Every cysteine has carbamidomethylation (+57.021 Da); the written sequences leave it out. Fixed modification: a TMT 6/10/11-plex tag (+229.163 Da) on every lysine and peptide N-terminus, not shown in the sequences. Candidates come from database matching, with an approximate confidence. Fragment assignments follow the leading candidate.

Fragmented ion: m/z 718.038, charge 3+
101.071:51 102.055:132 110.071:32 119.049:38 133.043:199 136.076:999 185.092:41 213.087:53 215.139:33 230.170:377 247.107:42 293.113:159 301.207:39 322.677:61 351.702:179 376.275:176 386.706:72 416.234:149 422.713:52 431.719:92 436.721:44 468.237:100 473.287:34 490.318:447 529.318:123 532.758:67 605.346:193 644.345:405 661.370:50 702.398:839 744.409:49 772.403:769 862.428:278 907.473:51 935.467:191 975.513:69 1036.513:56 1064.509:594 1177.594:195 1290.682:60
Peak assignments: 376.275 -> y1 +K, 490.318 -> y2 +N, 605.346 -> y3 +D, 702.398 -> y4 +P, 351.702 -> y4++, 862.428 -> y5 +C, 431.719 -> y5++, 975.513 -> y6 +L, 301.207 -> b1 +A, 416.234 -> b2 +D, 529.318 -> b3 +L, 644.345 -> b4 +D, 772.403 -> b5 +Q, 935.467 -> b6 +Y, 1064.509 -> b7 +E, 1177.594 -> b8 +L, 1290.682 -> b9 +L, 473.287 -> y2-NH3, 422.713 -> y5-H2O++, 744.409 -> a5, 907.473 -> a6, 1036.513 -> a7, 185.092 -> int PD-CO, 213.087 -> int PD, 293.113 -> int YE, 101.071 -> immonium Q, 102.055 -> immonium E, 133.043 -> immonium C(cam), 136.076 -> immonium Y, 230.170 -> tag ion
Hits: {"ADLDQYELLCPDNK": "99%"}
Modified residues: only the fixed ones | Share of listed intensity explained: 93% | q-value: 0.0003

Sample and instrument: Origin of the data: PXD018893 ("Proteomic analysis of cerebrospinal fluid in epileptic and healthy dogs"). Taxon: Canis lupus familiaris. The enzyme used for digestion was trypsin. For these measurements the instrument was Q Exactive Plus.